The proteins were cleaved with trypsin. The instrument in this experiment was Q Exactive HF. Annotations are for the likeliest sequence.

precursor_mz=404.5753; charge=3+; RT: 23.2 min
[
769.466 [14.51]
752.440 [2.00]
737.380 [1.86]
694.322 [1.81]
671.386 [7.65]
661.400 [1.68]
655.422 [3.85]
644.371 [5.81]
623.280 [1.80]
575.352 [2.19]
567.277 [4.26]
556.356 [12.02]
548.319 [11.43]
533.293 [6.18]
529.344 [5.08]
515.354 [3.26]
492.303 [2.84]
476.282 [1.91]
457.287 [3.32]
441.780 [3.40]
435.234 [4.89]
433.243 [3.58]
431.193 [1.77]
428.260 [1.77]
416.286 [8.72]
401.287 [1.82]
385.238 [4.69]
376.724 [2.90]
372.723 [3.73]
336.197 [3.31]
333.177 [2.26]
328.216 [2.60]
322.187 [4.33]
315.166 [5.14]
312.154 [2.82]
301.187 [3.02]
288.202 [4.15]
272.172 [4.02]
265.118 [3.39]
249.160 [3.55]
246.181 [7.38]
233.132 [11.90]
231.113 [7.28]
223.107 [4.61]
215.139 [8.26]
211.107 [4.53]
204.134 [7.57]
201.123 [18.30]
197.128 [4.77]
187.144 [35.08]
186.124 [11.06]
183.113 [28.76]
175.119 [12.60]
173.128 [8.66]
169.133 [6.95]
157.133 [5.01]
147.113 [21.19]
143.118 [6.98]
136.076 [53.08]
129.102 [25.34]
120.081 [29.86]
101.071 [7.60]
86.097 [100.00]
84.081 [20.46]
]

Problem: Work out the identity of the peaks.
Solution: 86.097 L/I immonium | 129.102 y1-H2O | 147.113 y1 | 84.081 K-NH3 immonium | 201.123 a2 | 769.466 y7 | 556.356 y5 | 186.124 y2-H2O | 204.134 y2 | 385.238 y7++ | 211.107 b2-H2O | 655.422 y6 | 441.780 y8++ | 457.287 y4 | 301.187 y3 | 376.724 y7-NH3++ | 492.303 y9++ | 312.154 b3-H2O | 328.216 y6++ | 752.440 y7-NH3

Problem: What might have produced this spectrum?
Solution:
1. EVTINVVRPGK - 99%